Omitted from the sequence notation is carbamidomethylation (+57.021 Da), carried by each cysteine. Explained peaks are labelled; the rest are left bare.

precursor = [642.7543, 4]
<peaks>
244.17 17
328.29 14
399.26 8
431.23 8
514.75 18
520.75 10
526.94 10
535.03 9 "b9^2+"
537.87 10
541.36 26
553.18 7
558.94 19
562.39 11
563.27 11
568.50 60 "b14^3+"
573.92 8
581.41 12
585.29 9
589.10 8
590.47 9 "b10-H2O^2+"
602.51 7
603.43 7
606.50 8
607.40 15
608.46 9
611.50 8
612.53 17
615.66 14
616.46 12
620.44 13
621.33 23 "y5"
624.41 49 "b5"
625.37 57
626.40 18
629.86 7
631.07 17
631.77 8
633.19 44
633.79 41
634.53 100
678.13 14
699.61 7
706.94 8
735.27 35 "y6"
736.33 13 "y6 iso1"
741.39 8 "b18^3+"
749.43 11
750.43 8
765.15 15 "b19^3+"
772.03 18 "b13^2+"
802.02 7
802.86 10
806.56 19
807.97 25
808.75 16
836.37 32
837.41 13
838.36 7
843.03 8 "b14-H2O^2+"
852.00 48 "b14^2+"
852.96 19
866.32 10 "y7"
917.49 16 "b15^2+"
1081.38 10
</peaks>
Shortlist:
1. KCYGDGHIHETDECMNCNAEK (0.99)
Molecular formula: C101H154N32O39S4
Calculated mass: 2566.9934 Da
Precursor mass error: -2.1 ppm
Matched intensity: 28%
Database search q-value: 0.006
Observed mass: 2566.988 Da

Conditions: The specimen is from Magallana gigas. Sample conditions: material: gill mitochondria; extract: phosphoprotein-enriched mitochondrial proteins. Proteins were digested with trypsin. Fragment m/z values are accurate only to about 0.5.